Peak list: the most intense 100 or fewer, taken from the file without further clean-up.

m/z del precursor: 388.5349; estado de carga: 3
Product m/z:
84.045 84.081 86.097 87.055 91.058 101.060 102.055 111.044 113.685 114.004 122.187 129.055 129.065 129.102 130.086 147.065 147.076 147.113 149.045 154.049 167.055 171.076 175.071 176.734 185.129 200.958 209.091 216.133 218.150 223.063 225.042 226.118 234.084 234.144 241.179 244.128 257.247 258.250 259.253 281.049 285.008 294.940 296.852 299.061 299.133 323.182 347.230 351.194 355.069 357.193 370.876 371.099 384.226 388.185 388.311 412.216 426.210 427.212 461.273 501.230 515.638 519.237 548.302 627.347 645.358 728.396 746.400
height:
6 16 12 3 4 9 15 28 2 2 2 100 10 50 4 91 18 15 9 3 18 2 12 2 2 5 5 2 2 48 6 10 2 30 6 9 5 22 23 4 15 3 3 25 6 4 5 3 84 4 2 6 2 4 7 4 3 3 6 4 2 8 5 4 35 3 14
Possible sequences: {"SSDKTPSNISK": "almost certain"}
PTMs: none; Elemental formula: C47H82N14O20; Matched intensity: 30%; Protein's organism: Flavobacterium johnsoniae; Measured neutral mass: 1162.583 Da
Peaks accounted for:
imm K-17: 84.081
imm L/I: 86.097
imm N: 87.055
y(1)-18: 129.102
y(1)-17: 130.086
a(2): 147.076
y(1): 147.113
b(2): 175.071
y(2)-18: 216.133
y(2): 234.144
internal-PSN: 299.133
y(6)^2: 323.182
y(3): 347.230
internal-PSNI: 412.216
y(4): 461.273
b(5)-18: 501.230
b(5): 519.237
y(5): 548.302
y(6)-18: 627.347
y(6): 645.358
y(7)-18: 728.396
y(7): 746.400

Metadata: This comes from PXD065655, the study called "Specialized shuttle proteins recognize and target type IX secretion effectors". The material is from Flavobacterium johnsoniae. Sample conditions: strain: CJ1827 (streptomycin-resistant derivative of ATCC 17061); material: cell lysate; medium: Casitone Yeast Extract (CYE); extract: anti-GFP co-immunoprecipitation after DSSO cross-linking. For digestion, trypsin was used. The data come from Q Exactive Plus. Note that fragments of known charge are reported as if singly charged.